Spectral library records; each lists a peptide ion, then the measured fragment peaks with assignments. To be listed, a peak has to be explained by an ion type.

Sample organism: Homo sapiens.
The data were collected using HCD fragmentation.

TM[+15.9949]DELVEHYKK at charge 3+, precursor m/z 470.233
110.072 34 (imm(H))
129.103 66 (y1-H2O)
130.087 31 (y1-NH3)
147.113 39 (y1)
185.093 25 (b2-CH4SO)
217.083 24 (internal DE-CO)
245.078 50 (internal DE)
249.093 25 (b2)
288.170 19 (y4++)
292.166 20 (internal YK)
358.163 33 (internal DEL)
429.227 21 (internal HYK)
438.273 32 (y3)
448.901 48 (parent-CH4SO+++)
458.768 22 (y7++)
493.163 18 (b4)
514.286 24 (y8-H2O++)
575.332 36 (y4)
580.803 100 (y9++)
622.326 26 (y10-CH4SO++)
654.323 27 (y10++)
686.363 20 (y5-H2O)
704.376 59 (y5)
803.440 35 (y6)
916.527 21 (y7)
Confidence: firm, 99%

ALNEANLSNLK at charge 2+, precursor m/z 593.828
102.056 4 (imm(E))
129.103 7 (y1-H2O)
130.087 5 (y1-NH3)
147.114 12 (y1)
157.134 100 (a2)
185.129 36 (b2)
200.140 14 (internal LN-CO)
202.083 5 (internal SN)
216.099 15 (internal NE-CO)
226.083 9 (internal NE-H2O)
228.135 16 (internal LN)
244.094 23 (internal NE)
260.198 8 (y2)
297.121 7 (internal NEA-H2O)
299.173 16 (b3)
315.132 15 (internal NEA)
315.168 7 (internal NLS)
357.215 5 (y3-NH3)
374.242 16 (y3)
428.216 5 (b4)
429.175 6 (internal NEAN)
444.248 5 (y4-NH3)
461.274 41 (y4)
574.359 21 (y5)
671.377 5 (y6-NH3)
688.403 31 (y6)
759.440 49 (y7)
870.474 6 (y8-H2O)
888.484 20 (y8)
985.499 12 (y9-NH3)
1002.527 38 (y9)
Confidence: firm, 99%

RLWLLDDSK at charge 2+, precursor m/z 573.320
129.103 31 (y1-H2O)
130.087 14 (y1-NH3)
147.113 22 (y1)
216.135 14 (y2-H2O)
234.146 87 (y2)
270.193 3 (b2)
300.173 3 (internal LW)
331.162 3 (y3-H2O)
349.173 21 (y3)
456.274 6 (b3)
464.200 9 (y4)
541.363 6 (a4)
564.316 11 (parent-H2O++)
564.814 14 (parent-NH3++)
569.358 16 (b4)
577.286 5 (y5)
654.449 5 (a5)
682.441 15 (b5)
690.371 3 (y6)
780.443 4 (b6-NH3)
797.469 38 (b6)
876.448 2 (y7)
895.474 9 (b7-NH3)
912.497 100 (b7)
971.536 4 (a8)
981.511 2 (b8-H2O)
982.522 3 (b8-H2O iso1)
989.542 2 (y8)
999.529 17 (b8)
Confidence: firm, 99%

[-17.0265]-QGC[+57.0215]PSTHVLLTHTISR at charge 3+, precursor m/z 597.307
133.043 35 (imm(C(cam)))
169.061 19 (b2)
175.119 15 (y1)
298.169 16 (y5-H2O++)
307.174 33 (y5++)
329.091 99 (b3)
357.698 24 (y6++)
375.236 26 (y3)
476.283 65 (y4)
487.944 80 (y13+++)
520.316 16 (y9++)
522.268 18 (internal PSTHV)
588.846 36 (y10++)
591.302 36 (parent-H2O+++)
613.341 48 (y5)
639.367 19 (y11++)
682.885 23 (y12++)
714.388 55 (y6)
722.408 15 (y13-H2O++)
722.906 17 (y13-H2O++ iso1)
731.413 100 (y13++)
751.282 16 (b7)
827.474 38 (y7)
850.351 29 (b8)
940.557 45 (y8)
963.438 38 (b9)
1039.629 16 (y9)
1159.559 17 (b11-H2O)
Confidence: firm, 99%